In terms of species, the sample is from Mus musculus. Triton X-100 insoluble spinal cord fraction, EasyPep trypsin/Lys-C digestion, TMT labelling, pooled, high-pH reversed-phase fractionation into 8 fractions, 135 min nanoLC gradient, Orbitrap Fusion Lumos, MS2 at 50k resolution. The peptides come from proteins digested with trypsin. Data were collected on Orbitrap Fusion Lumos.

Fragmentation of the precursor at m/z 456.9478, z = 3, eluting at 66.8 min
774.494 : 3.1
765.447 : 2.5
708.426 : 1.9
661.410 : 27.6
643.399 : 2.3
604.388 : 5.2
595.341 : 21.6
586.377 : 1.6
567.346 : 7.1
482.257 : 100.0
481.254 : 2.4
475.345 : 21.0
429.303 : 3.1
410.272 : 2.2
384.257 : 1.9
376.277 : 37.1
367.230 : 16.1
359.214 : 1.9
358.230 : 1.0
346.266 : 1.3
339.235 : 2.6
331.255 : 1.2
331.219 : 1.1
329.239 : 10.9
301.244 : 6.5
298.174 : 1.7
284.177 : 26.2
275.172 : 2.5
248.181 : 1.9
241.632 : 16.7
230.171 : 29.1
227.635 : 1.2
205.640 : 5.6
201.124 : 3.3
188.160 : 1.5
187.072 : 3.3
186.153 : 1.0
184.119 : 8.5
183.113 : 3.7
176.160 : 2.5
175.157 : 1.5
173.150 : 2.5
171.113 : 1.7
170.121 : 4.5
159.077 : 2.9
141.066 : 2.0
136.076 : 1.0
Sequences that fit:
- (+229.16)-HDIIGEVK(+229.16): 0.99
Precursor error: +2.7 ppm; Explained intensity: 77%; Bond coverage: 7 of 7; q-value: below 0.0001; Measured neutral mass: 1367.822 Da; Order not fixed by the main ion series: none
Peak identities:
159.077 → int. GE-CO
171.113 → int. IG
184.119 → b1^2+
187.072 → int. GE
230.171 → intact tag
241.632 → b2^2+
298.174 → b3^2+
339.235 → a1
367.230 → b1
376.277 → y1
475.345 → y2
482.257 → b2
567.346 → a3
586.377 → y3-H2O
595.341 → b3
604.388 → y3
643.399 → y4-H2O
661.410 → y4
708.426 → b4
765.447 → b5
774.494 → y5